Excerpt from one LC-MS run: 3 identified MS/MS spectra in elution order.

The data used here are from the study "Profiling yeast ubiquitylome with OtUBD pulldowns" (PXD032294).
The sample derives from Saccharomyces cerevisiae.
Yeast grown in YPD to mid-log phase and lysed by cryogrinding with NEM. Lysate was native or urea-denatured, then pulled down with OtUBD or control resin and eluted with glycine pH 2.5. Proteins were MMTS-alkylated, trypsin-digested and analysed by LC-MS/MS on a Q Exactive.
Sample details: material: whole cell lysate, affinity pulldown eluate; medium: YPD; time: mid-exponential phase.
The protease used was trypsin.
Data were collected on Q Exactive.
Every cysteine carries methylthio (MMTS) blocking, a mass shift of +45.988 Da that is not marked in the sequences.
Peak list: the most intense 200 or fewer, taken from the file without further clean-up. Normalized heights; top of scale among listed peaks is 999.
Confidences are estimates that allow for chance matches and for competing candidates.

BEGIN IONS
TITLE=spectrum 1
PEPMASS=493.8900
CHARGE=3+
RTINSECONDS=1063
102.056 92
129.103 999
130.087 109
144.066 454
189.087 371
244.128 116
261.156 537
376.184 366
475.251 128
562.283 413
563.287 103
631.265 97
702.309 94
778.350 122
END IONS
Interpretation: DTNEKNSESVDNK (90%)
Peak labels: 129.103 [y(1)-18], 261.156 [y(2)], 562.283 [y(5)], 189.087 [a(2)], 376.184 [y(3)], 475.251 [y(4)], 244.128 [y(2)-17], 130.087 [y(1)-17], 563.287 [y(5) M+1], 702.309 [b(6)], 102.056 [Imm-E]

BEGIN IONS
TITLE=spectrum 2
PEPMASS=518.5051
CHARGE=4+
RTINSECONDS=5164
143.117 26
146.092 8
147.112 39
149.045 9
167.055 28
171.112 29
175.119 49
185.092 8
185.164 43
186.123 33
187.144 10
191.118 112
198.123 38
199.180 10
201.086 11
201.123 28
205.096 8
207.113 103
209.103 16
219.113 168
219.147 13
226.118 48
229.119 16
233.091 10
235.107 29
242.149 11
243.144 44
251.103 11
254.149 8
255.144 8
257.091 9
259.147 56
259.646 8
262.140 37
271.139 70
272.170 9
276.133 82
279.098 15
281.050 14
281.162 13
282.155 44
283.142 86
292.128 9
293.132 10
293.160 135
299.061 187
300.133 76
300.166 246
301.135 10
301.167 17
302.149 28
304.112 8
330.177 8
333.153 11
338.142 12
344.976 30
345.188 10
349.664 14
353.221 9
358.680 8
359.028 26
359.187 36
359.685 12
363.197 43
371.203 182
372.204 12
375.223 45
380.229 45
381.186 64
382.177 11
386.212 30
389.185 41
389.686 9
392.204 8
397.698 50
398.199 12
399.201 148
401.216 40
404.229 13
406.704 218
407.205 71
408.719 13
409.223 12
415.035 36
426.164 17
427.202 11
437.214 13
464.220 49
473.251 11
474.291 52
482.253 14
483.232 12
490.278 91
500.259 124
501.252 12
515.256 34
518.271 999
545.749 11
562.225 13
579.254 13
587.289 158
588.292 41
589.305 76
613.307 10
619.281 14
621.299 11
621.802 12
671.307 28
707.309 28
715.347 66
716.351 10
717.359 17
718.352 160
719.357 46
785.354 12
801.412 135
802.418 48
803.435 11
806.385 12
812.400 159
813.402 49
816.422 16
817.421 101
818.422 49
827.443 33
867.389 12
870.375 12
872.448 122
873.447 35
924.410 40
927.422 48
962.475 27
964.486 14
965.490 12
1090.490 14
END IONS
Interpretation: QGLVHAEVFYDPQSHTSR (99%)
Peak labels: 406.704 [y(7)^2+], 718.352 [b(7)-17], 812.400 [y(7)], 587.289 [y(5)], 500.259 [y(4)], 817.421 [b(8)-17], 589.305 [b(6)-17], 407.205 [y(7)^2+ M+1], 715.347 [y(6)], 259.147 [b(5)-18^2+], 397.698 [y(7)-18^2+], 813.402 [y(7) M+1], 464.220 [y(8)^2+], 175.119 [y(1)], 818.422 [b(8)-17 M+1], 927.422 [y(8)], 719.357 [b(7)-17 M+1], 380.229 [b(4)-18], 363.197 [y(3)], 588.292 [y(5) M+1], 359.187 [b(7)-18^2+], 426.164 [internal FYD], 349.664 [y(6)-17^2+], 619.281 [y(10)^2+], 1090.490 [y(9)], 964.486 [b(9)-17], 281.162 [b(3)-18], 437.214 [internal VHAE], 408.719 [b(8)-18^2+], 965.490 [b(9)-17 M+1], 398.199 [y(7)-18^2+ M+1], 409.223 [b(8)-18^2+ M+1], 621.802 [b(11)-18^2+ M+1], 483.232 [y(4)-17], 359.685 [b(7)-18^2+ M+1], 545.749 [y(9)^2+], 621.299 [b(11)-18^2+], 716.351 [y(6) M+1], 345.188 [y(3)-18], 259.646 [b(5)-18^2+ M+1]

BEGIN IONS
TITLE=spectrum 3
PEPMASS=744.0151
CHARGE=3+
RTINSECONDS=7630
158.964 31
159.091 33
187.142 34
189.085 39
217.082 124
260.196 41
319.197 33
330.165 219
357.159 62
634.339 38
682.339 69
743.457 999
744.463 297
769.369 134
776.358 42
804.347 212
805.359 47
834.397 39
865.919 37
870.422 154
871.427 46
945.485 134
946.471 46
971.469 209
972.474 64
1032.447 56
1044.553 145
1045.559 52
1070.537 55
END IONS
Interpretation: FCSHLGLPMQVTTSAEYTAK (90%)
Peak labels: 804.347 [b(7)], 971.469 [y(9)], 870.422 [y(8)], 769.369 [y(7)], 682.339 [y(6)], 972.474 [y(9) M+1], 357.159 [internal PMQ], 1032.447 [b(9)], 1070.537 [y(10)], 871.427 [y(8) M+1], 776.358 [a(7)], 189.085 [internal TS], 319.197 [y(3)]